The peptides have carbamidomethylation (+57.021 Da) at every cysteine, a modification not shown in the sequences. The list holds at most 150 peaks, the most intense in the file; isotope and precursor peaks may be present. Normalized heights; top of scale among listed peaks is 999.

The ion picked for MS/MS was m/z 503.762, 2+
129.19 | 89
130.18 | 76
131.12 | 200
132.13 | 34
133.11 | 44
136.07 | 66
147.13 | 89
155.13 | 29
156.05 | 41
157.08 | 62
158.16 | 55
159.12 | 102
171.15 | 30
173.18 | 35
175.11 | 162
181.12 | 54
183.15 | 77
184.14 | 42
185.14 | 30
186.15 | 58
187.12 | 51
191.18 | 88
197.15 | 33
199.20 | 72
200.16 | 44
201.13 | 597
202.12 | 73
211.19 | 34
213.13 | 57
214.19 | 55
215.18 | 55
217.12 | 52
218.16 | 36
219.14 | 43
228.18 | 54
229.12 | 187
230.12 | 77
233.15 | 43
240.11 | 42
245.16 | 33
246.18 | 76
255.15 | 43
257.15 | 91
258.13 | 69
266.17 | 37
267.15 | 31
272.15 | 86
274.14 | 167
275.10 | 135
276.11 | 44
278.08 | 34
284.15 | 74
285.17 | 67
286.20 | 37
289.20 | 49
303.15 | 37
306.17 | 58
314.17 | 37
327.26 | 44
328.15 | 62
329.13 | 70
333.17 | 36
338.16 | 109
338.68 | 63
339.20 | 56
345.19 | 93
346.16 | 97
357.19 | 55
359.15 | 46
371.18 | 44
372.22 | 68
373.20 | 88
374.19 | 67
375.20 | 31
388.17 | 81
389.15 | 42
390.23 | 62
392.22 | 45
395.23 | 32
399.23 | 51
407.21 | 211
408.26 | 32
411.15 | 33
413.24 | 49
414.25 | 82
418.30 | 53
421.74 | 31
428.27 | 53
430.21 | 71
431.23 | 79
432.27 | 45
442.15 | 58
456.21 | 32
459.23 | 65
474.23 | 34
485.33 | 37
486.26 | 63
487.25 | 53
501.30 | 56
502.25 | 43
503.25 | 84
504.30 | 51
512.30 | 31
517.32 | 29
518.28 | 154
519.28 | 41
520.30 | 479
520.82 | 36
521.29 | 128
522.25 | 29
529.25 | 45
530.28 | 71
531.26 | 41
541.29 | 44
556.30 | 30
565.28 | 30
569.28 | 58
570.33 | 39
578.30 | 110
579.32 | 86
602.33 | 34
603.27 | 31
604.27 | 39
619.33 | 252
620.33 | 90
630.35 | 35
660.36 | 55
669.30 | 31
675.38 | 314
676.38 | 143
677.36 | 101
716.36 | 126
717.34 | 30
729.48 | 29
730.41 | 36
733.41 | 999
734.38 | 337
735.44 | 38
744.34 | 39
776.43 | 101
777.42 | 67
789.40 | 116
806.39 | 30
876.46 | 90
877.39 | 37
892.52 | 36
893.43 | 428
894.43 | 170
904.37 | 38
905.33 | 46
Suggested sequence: LCNVLTMR
Posterior probability: 0.99
Modifications: only the fixed ones | Explained intensity: 31% | Cleavages seen: 7 of 7 | Taxon: Trichodesmium erythraeum | Neutral mass: 1005.509 Da | Stretches of unproven order: none
Peak assignments: 175.11: y1; 306.17: y2; 407.21: y3; 520.30: y4; 619.33: y5; 733.41: y6; 893.43: y7; 274.14: b2; 388.17: b3; 716.36: y6-NH3; 876.46: y7-NH3; 371.18: b3-NH3; 408.26: y3 M+1; 620.33: y5 M+1; 717.34: y6-NH3 M+1; 734.38: y6 M+1; 877.39: y7-NH3 M+1; 894.43: y7 M+1

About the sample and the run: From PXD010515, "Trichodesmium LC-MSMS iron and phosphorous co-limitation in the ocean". Sample from Trichodesmium erythraeum IMS101. The sample: strain: IMS101. The enzyme used for digestion was trypsin. Measured on Orbitrap Fusion. Low-resolution MS/MS; allow 0.5 m/z on fragment masses.